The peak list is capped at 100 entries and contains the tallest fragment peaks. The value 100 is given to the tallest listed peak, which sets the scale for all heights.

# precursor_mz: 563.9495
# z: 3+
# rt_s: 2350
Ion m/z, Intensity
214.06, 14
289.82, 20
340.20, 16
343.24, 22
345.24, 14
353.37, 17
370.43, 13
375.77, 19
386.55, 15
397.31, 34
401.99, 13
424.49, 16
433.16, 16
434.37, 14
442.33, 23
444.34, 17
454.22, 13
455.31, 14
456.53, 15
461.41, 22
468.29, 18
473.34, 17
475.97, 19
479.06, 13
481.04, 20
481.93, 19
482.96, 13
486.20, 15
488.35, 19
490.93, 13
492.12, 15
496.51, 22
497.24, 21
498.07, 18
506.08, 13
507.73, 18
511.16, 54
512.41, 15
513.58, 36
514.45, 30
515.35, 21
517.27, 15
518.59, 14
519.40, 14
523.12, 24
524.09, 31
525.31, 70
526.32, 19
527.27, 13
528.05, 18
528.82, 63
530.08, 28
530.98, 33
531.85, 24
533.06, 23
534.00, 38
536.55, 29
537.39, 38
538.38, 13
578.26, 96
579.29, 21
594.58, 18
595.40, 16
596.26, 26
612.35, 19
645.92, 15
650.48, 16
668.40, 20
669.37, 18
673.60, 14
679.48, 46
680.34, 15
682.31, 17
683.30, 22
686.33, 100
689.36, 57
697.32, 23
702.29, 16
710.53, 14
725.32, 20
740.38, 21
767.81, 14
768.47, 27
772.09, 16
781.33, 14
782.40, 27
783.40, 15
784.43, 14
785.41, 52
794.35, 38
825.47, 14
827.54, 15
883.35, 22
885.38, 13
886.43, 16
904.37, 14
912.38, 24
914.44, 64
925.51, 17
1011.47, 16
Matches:
* R(+10.01)WDQTADQTPGATPK(+8.01)	0.99
PTMs: a heavy SILAC label on R1 and a heavy SILAC label on K15 | Bond coverage: 7 of 14 | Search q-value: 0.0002 | Protein match: Splicing factor 3B subunit 1 (SF3B1, O75533) | Protein positions: 199-213 | Neutral mass: 1688.827 Da | Order not shown by the fragments: R1-D3, A6-D7, P10-G11, A12-K15
Fragment assignments: 353.37 (y3 or b2), 424.49 (y4), 442.33 (b7++), 468.29 (b3), 497.24 (y10++ or b8-H2O++), 578.26 (y6), 579.29 (y6 isotope), 596.26 (b4), 679.48 (y7), 680.34 (y7 isotope), 697.32 (b5), 768.47 (b6 or b14++), 883.35 (b7), 1011.47 (b8)

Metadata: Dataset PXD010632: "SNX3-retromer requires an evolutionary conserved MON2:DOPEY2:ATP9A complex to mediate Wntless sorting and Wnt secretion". Sample species: Homo sapiens. Digestion protease: trypsin. Instrument and fragmentation method: LTQ Orbitrap Velos, CID. Fragment masses are of low resolution, good to about 0.5 m/z.